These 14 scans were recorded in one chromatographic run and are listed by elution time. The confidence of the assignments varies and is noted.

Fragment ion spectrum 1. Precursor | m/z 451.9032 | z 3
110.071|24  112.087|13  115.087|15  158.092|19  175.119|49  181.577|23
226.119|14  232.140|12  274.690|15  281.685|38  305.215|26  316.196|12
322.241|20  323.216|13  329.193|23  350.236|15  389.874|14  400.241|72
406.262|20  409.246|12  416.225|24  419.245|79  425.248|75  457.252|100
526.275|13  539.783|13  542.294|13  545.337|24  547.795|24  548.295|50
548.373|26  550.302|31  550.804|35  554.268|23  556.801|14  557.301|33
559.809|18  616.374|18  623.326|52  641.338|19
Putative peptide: [TMTpro]-TRAPS[Phospho]PQGR
Reliability: high, 99%
Formula: C47[13C]7H94N17[15N]2O19P; Explained intensity: 48%; Organism: Mus musculus
Labelled peaks: 457.252 (y4); 419.245 (parent-H3PO4^3); 400.241 (b5-H3PO4^2); 623.326 (y6-H3PO4); 175.119 (y1); 281.685 (b2^2); 305.215 (cleaved tag); 545.337 (b2-NH3); 406.262 (b1); 158.092 (y1-NH3); 616.374 (b3-NH3); 226.119 (int. PQ); 112.087 (imm R-NH3); 526.275 (y5-H3PO4); 232.140 (y2)

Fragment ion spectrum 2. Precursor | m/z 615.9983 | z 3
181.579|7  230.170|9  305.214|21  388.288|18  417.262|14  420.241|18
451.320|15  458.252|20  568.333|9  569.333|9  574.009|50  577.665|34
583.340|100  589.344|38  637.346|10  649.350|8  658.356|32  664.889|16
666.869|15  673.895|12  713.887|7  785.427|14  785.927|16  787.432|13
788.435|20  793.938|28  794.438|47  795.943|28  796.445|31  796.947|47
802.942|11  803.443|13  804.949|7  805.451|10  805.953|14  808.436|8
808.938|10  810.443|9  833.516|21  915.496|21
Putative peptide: [TMTpro]-DAGRQT[Phospho]PERK[TMTpro]
Reliability: fairly high, 90%
Formula: C62[13C]14H131N20[15N]4O26P; Explained intensity: 31%; Organism: Mus musculus
Labelled peaks: 583.340 (parent-H3PO4^3); 915.496 (b6-H3PO4); 833.516 (y4); 305.214 (cleaved tag); 458.252 (b6-H3PO4^2); 420.241 (b1); 664.889 (y9-H3PO4^2); 451.320 (y1); 417.262 (y4^2); 649.350 (b9-H3PO4^2)

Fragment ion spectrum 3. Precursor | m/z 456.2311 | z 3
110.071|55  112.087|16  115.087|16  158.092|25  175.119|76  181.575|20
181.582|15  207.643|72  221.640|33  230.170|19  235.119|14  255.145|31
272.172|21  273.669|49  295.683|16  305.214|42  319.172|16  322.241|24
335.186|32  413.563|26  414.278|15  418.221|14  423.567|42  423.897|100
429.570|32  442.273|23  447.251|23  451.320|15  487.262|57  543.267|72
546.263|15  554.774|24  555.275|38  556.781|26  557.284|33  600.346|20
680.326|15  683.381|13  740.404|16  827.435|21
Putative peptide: [TMTpro]-HSGT[Phospho]ISQPR
Reliability: fairly high, 95%
Alternatives: [TMTpro]-HS[Phospho]GTISQPR [very low, 5%]
The site of the modification is ambiguous.
Formula: C48[13C]7H93N16[15N]2O20P; Explained intensity: 40%; Organism: Mus musculus
Labelled peaks, taking the likeliest candidate: 175.119 (y1); 487.262 (y4); 110.071 (imm H); 305.214 (cleaved tag); 221.640 (b1^2); 335.186 (b4-H3PO4^2); 255.145 (y2-NH3); 158.092 (y1-NH3); 442.273 (b1); 827.435 (y8-H3PO4); 272.172 (y2); 600.346 (y5); 740.404 (y7-H3PO4); 112.087 (imm R-NH3); 414.278 (a1); 683.381 (y6-H3PO4)

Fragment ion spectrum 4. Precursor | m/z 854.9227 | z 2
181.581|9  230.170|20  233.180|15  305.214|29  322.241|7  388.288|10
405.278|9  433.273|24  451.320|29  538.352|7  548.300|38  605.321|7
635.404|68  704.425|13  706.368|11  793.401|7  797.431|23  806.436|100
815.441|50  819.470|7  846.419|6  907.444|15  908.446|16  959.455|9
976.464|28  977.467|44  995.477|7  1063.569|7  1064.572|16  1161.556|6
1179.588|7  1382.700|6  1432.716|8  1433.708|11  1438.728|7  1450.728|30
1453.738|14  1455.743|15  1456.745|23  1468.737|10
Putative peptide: [TMTpro]-QDGTSNS[Phospho]PSK[TMTpro]
Reliability: high, 99%
Formula: C55[13C]14H116N15[15N]4O28P; Explained intensity: 41%; Organism: Mus musculus
Labelled peaks: 635.404 (y3); 548.300 (b2); 451.320 (y1); 305.214 (cleaved tag); 976.464 (b7-H3PO4); 433.273 (b1); 908.446 (b6 M+1); 907.444 (b6); 704.425 (y4-H3PO4); 706.368 (b4); 405.278 (a1); 605.321 (b3); 538.352 (y2); 793.401 (b5); 1063.569 (y8-H3PO4); 1161.556 (y8)

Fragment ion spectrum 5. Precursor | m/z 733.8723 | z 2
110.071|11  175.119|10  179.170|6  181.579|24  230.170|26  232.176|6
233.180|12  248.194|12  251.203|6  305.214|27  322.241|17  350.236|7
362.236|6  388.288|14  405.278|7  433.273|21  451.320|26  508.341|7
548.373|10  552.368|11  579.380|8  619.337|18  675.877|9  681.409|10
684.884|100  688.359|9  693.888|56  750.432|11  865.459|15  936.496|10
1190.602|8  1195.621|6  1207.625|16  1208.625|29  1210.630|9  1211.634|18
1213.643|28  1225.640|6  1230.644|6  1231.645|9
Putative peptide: [TMTpro]-QADS[Phospho]ETK[TMTpro]
Reliability: high, 99%
Formula: C46[13C]14H102N11[15N]4O24P; Explained intensity: 41%; Organism: Mus musculus
Labelled peaks: 684.884 (parent-H3PO4^2); 305.214 (cleaved tag); 451.320 (y1); 433.273 (b1); 619.337 (b3); 865.459 (y5-H3PO4); 552.368 (y2); 750.432 (y4-H3PO4); 936.496 (y6-H3PO4); 681.409 (y3); 688.359 (b4-H3PO4); 405.278 (a1)

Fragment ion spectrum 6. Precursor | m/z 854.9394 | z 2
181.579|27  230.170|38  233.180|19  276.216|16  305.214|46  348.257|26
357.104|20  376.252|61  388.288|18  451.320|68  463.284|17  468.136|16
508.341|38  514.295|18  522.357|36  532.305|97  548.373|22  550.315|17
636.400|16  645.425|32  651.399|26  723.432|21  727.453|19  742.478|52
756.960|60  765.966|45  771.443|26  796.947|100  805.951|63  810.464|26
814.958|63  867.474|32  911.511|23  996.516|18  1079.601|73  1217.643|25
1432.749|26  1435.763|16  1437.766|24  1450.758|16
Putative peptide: [TMTpro]-ASS[Phospho]PATSSQGK[TMTpro]
Reliability: high, 99%
Formula: C56[13C]14H120N15[15N]4O27P; Explained intensity: 41%; Organism: Mus musculus
Labelled peaks: 532.305 (b3-H3PO4); 1079.601 (y8); 451.320 (y1); 805.951 (parent-H3PO4^2); 376.252 (b1); 305.214 (cleaved tag); 508.341 (y2); 810.464 (y5); 348.257 (a1); 911.511 (y6); 723.432 (y4); 463.284 (b2); 636.400 (y3)

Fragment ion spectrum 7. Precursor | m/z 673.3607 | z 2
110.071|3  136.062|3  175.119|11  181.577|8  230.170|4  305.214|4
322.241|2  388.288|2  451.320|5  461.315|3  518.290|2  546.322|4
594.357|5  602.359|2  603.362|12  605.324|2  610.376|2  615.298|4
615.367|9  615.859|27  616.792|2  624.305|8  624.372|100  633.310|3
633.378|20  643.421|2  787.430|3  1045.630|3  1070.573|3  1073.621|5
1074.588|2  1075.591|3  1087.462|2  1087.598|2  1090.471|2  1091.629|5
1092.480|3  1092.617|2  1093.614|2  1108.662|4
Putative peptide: [TMTpro]-RLS[Phospho]STLER
Reliability: fairly high, 95%
Formula: C47[13C]7H98N15[15N]2O20P; Explained intensity: 46%; Organism: Mus musculus
Labelled peaks: 624.372 (parent-H3PO4^2); 175.119 (y1); 1073.621 (b7-H3PO4); 305.214 (cleaved tag); 787.430 (y7-H3PO4); 461.315 (b1); 643.421 (b3-H3PO4); 605.324 (y5); 518.290 (y4)

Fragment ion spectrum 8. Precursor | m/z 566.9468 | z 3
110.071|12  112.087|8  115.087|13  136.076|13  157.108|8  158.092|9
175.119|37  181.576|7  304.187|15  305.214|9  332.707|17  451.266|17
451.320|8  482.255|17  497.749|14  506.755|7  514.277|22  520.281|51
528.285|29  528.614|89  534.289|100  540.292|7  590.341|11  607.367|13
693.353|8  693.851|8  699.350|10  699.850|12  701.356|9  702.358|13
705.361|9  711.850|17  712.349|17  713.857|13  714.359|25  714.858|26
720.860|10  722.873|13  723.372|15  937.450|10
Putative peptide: [TMTpro]-REGS[Phospho]YDRYLR
Reliability: fairly high, 85%
Formula: C64[13C]7H113N20[15N]2O24P; Explained intensity: 35%; Organism: Mus musculus
Labelled peaks: 534.289 (parent-H3PO4^3); 175.119 (y1); 451.266 (y3); 304.187 (y4^2); 497.749 (b6-H3PO4^2); 136.076 (imm Y); 607.367 (y4); 590.341 (y4-NH3); 305.214 (cleaved tag); 705.361 (y5-NH3); 158.092 (y1-NH3); 112.087 (imm R-NH3); 157.108 (y1-H2O)

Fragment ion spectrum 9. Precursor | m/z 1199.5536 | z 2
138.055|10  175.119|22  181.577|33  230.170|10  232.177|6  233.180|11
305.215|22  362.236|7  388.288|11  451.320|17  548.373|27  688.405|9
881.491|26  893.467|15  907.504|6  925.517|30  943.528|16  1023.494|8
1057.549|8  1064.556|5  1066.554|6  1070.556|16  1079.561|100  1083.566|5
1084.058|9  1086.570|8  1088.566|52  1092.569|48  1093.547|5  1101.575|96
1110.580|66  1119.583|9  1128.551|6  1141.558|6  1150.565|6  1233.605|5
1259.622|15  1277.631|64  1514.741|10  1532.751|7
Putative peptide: [TMTpro]-GTS[Phospho]RPGT[Phospho]PSAEAASTSSTLR
Reliability: low, 45%
Alternatives: [TMTpro]-GT[Phospho]SRPGT[Phospho]PSAEAASTSSTLR [very low, 25%]; [TMTpro]-GTS[Phospho]RPGTPS[Phospho]AEAASTSSTLR [very low, 10%]; [TMTpro]-GT[Phospho]SRPGTPS[Phospho]AEAASTSSTLR [very low, 5%]
The site of the modification is ambiguous.
Organism: Mus musculus
Labelled peaks, taking the likeliest candidate: 1277.631 (y13); 305.215 (cleaved tag); 175.119 (y1); 893.467 (y9); 1259.622 (y13-H2O); 1514.741 (y16-H3PO4); 688.405 (b4-H3PO4); 1023.494 (b7-H3PO4); 362.236 (b1); 1150.565 (parent-H3PO4^2); 1093.547 (y11)

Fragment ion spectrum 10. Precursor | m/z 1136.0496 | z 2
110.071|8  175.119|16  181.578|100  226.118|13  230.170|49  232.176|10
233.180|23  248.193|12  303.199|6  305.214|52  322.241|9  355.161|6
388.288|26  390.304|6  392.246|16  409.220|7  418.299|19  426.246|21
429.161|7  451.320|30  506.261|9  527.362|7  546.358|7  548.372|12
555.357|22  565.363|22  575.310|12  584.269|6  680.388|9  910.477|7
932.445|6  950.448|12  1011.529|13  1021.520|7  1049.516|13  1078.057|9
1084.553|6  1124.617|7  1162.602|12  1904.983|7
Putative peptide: [TMTpro]-SNS[Phospho]NSSSVITTEDNK[TMTpro]
Reliability: medium, 65%
Alternatives: [TMTpro]-SNSNS[Phospho]SSVITTEDNK[TMTpro] [very low, 15%]; [TMTpro]-SNSNSSS[Phospho]VITTEDNK[TMTpro] [very low, 10%]; [TMTpro]-SNSNSS[Phospho]SVITTEDNK[TMTpro] [very low, 10%]
The site of the modification is ambiguous.
Organism: Mus musculus
Labelled peaks, taking the likeliest candidate: 305.214 (cleaved tag); 451.320 (y1); 565.363 (y2); 392.246 (b1); 1011.529 (y6); 1049.516 (b8-H3PO4); 950.448 (b7-H3PO4); 1162.602 (b9-H3PO4); 575.310 (b3-H3PO4); 680.388 (y3); 1124.617 (y7); 910.477 (y5)

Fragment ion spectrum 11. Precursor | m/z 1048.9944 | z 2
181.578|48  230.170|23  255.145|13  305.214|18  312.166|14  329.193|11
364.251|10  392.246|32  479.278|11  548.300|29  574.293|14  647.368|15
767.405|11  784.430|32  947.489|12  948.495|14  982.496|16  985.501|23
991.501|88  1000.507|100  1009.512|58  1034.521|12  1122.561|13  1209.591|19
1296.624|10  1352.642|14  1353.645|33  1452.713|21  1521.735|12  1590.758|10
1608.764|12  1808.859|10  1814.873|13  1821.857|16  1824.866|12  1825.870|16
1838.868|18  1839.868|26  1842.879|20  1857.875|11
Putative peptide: [TMTpro]-SSS[Phospho]VGSSSSYPISSAGPR
Reliability: fairly high, 95%
Formula: C78[13C]7H139N22[15N]2O35P; Explained intensity: 28%; Organism: Mus musculus
Labelled peaks: 784.430 (y8); 392.246 (b1); 548.300 (b3-H3PO4); 305.214 (cleaved tag); 647.368 (b4-H3PO4); 1352.642 (y14); 574.293 (y6); 312.166 (y3-NH3); 255.145 (y2-NH3); 1034.521 (y10); 947.489 (y9); 767.405 (y8-NH3); 329.193 (y3); 479.278 (b2); 364.251 (a1)

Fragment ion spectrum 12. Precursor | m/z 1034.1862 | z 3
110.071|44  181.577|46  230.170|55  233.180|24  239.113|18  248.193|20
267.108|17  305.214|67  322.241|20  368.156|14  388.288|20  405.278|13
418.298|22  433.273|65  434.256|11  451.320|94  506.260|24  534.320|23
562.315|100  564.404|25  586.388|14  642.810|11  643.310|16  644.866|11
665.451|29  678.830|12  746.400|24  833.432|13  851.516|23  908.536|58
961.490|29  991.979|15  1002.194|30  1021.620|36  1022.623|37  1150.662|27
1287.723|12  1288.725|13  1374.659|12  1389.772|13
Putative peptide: [TMTpro]-QEPSSQGS[Phospho]QSALQTHELGGETLK[TMTpro]
Reliability: low, 60%
Alternatives: [TMTpro]-QEPSSQGSQS[Phospho]ALQTHELGGETLK[TMTpro] [very low, 30%]; [TMTpro]-QEPSSQGSQSALQT[Phospho]HELGGETLK[TMTpro] [very low, 10%]
The site of the modification is ambiguous.
Organism: Mus musculus
Labelled peaks, taking the likeliest candidate: 562.315 (b2); 451.320 (y1); 305.214 (cleaved tag); 433.273 (b1); 908.536 (y6); 110.071 (imm H); 1022.623 (y7 M+1); 1021.620 (y7); 961.490 (b6); 665.451 (y3); 1150.662 (y8); 564.404 (y2); 746.400 (b4); 534.320 (a2); 851.516 (y5); 239.113 (int. TH); 267.108 (int. HE); 368.156 (int. THE); 833.432 (b5); 1288.725 (y9 M+1); 405.278 (a1); 1287.723 (y9)

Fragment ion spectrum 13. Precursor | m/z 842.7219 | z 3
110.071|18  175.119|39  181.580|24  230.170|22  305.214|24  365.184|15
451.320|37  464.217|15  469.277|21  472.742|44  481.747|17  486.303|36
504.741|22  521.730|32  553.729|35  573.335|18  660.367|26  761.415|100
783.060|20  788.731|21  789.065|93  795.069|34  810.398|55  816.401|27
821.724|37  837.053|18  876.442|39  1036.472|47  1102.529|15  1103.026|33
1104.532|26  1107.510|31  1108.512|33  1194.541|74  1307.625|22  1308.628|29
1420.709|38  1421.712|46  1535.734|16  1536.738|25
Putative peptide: [TMTpro]-T[Phospho]RSM[Oxidation]DDLLSAC[Carbamidomethyl]DTSSPLTR
Reliability: low, 55%
Alternatives: [TMTpro]-TRS[Phospho]M[Oxidation]DDLLSAC[Carbamidomethyl]DTSSPLTR [low, 40%]
The site of the modification is ambiguous.
Organism: Mus musculus
Labelled peaks, taking the likeliest candidate: 761.415 (y7); 1194.541 (y11); 1036.472 (y9); 1421.712 (y13 M+1); 175.119 (y1); 876.442 (y8); 1420.709 (y13); 486.303 (y4); 553.729 (b6^2); 1108.512 (y10 M+1); 1107.510 (y10); 1308.628 (y12 M+1); 660.367 (y6); 1536.738 (y14 M+1); 305.214 (cleaved tag); 504.741 (b6-H3PO4^2); 1307.625 (y12); 469.277 (y4-NH3); 837.053 (parent-NH3^3); 573.335 (y5); 1535.734 (y14); 365.184 (b3^2)

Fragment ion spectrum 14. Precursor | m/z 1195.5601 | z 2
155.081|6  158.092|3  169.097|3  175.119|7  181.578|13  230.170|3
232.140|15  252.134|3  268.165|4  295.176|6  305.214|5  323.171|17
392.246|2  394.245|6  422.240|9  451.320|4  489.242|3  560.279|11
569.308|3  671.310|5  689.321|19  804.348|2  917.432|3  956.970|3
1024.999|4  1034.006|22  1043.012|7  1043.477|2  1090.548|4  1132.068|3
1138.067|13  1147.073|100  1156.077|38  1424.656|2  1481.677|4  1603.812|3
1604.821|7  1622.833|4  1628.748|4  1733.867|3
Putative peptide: [Acetyl]-ALPGPAVFGPGSRGS[Phospho]LDEAGAEGR
Reliability: medium, 70%
Alternatives: [Acetyl]-ALPGPAVFGPGS[Phospho]RGSLDEAGAEGR [very low, 20%]
The site of the modification is ambiguous.
Organism: Mus musculus
Labelled peaks, taking the likeliest candidate: 689.321 (y7); 232.140 (y2); 560.279 (y6); 175.119 (y1); 671.310 (y7-H2O); 489.242 (y5); 158.092 (y1-NH3); 917.432 (y9); 1603.812 (b17-H3PO4); 804.348 (y8); 1043.477 (y11-H3PO4)

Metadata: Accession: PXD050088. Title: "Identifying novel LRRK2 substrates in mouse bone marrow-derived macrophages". The sample was prepared from Mus musculus. The study asks how the Parkinson's disease-linked LRRK2 G2019S variant, and a kinase-dead D1994A mutant, change LRRK2 substrate phosphorylation in mouse bone marrow-derived macrophages after lysosomal damage. Wild-type and mutant macrophages, untreated or treated with LLOMe, were compared by TMTpro 16-plex proteomics and phosphoproteomics with four replicates per condition. Cells lysed in urea buffer, reduced, alkylated, digested with LysC and trypsin, TMTpro 16-plex labelled and pooled. Phosphopeptides enriched by sequential metal oxide affinity chromatography (SMOAC), basic reversed-phase fractionated, analysed on an Orbitrap Eclipse with HCD MS2 or SPS MS3. Experimental condition: material: bone marrow-derived macrophages. Protease: trypsin. MS instrument: Orbitrap Eclipse | fragmentation: HCD.